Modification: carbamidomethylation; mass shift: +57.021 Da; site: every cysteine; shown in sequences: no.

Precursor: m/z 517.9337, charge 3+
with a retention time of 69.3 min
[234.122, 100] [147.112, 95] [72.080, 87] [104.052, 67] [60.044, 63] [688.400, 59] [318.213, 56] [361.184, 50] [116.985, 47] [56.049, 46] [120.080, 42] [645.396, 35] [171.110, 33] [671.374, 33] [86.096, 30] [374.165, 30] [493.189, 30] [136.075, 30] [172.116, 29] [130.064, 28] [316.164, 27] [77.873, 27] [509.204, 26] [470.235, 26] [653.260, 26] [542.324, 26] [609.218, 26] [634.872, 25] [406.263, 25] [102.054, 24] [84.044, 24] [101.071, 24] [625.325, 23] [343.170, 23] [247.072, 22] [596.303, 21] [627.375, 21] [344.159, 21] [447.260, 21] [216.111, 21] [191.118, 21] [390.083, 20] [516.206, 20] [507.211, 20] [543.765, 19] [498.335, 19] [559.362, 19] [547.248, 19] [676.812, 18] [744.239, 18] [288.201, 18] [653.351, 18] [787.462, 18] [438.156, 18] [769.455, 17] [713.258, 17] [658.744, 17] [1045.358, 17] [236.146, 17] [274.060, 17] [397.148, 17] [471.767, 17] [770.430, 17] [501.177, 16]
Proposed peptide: NFVADMSVEQLKK[+43.0058] (prob. 0.50) / NFVADMSVEQLK[+43.0058]K (prob. 0.40)
Peak identities (top candidate): a2+ at 234.122, immonium V at 72.080, immonium M at 104.052, immonium S at 60.044, y5+ at 688.400, y2+ at 318.213, b3+ at 361.184, immonium F at 120.080, y5-NH3+ at 671.374, immonium L/I at 86.096, y4-NH3+ at 542.324, immonium E at 102.054, immonium E-H2O at 84.044, immonium Q at 101.071, b3-H2O+ at 343.170, y10++ at 596.303, b3-NH3+ at 344.159, y4+ at 559.362, b5+ at 547.248, y6+ at 787.462, y6-H2O+ at 769.455, y6-NH3+ at 770.430

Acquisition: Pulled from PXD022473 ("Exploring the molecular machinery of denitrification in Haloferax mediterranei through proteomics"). The sample was sourced from Haloferax mediterranei ATCC 33500. The sample: strain: R-4 (ATCC 33500); material: membrane fraction (detergent micelles); genotype: wild type; treatment: anaerobic with 50 mM nitrate (denitrifying); time: 6 days anaerobic incubation; medium: 20% salt water with 0.5% yeast extract; extract: Triton X-100 solubilised membrane proteins; method: reversed-phase peptide LC, positive ESI QTOF, Auto MS/MS. Digest: trypsin. Precursors were fragmented using CID.